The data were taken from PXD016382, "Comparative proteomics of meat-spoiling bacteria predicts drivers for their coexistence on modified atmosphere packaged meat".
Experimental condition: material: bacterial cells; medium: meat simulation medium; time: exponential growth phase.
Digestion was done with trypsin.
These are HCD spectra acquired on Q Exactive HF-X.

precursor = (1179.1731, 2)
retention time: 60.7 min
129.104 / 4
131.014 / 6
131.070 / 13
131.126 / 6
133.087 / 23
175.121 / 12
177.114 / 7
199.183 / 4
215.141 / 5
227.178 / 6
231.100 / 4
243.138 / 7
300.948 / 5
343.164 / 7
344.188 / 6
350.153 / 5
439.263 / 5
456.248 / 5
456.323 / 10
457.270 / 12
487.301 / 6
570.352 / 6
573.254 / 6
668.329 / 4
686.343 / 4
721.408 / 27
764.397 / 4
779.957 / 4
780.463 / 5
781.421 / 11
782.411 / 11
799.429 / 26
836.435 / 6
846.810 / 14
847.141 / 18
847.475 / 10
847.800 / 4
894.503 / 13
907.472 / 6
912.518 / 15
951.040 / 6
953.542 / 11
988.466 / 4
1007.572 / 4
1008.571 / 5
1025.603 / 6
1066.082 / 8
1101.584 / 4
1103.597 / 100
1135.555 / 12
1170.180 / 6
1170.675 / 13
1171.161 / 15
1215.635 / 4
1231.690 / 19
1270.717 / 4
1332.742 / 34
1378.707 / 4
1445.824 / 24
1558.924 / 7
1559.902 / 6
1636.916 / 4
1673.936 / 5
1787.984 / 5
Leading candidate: LLTELNDIITKPVADAYAQLR - firm, 99%
Mods: none | Bond coverage: 14 of 20 | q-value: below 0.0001 | Neutral mass: 2356.332 Da
Matched peaks: {"y1": 175.121, "y4": 487.301, "y6": 721.408, "y7": 836.435, "y8": 907.472, "y10": 1103.597, "y11": 1231.690, "y12": 1332.742, "y13": 1445.824, "y14": 1558.924, "y14++": 779.957, "y15": 1673.936, "y16": 1787.984, "y16++": 894.503, "y17++": 951.040, "y19++": 1066.082, "b2": 227.178, "b4": 457.270, "b5": 570.352, "b7": 799.429, "b8": 912.518, "b9": 1025.603, "b15": 1636.916, "b4-H2O": 439.263, "b7-H2O": 781.421, "b7-NH3": 782.411, "b9-NH3": 1008.571, "a2": 199.183, "prec-H2O++": 1170.180, "internal-LT": 215.141, "internal-TE": 231.100, "internal-EL": 243.138, "internal-LND": 343.164, "internal-LTE": 344.188, "internal-LNDI": 456.248, "internal-IITK": 456.323, "y14++ 13C": 780.463, "prec-H2O++ 13C": 1170.675}